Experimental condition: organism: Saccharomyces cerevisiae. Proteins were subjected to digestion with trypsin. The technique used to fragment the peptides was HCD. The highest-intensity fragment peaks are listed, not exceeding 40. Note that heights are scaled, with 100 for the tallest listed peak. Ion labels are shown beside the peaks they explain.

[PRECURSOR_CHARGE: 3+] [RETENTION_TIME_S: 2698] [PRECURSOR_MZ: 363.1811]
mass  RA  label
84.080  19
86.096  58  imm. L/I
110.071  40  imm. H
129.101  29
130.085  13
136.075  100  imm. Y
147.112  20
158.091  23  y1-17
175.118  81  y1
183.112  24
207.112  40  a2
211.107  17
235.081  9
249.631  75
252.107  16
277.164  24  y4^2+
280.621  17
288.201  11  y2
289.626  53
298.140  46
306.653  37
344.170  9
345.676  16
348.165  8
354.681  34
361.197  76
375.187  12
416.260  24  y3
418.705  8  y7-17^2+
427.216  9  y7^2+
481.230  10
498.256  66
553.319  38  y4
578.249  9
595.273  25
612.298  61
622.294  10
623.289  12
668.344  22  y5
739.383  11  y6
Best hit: AYNADHQLR
P(correct): 99%
Modifications: none
Formula: C46H70N16O15
Calculated monoisotopic mass: 1086.5207 Da
Explained intensity: 40%
Bonds covered: 7 of 8
Measured neutral mass: 1086.521 Da
Order not shown by the fragments: A1-Y2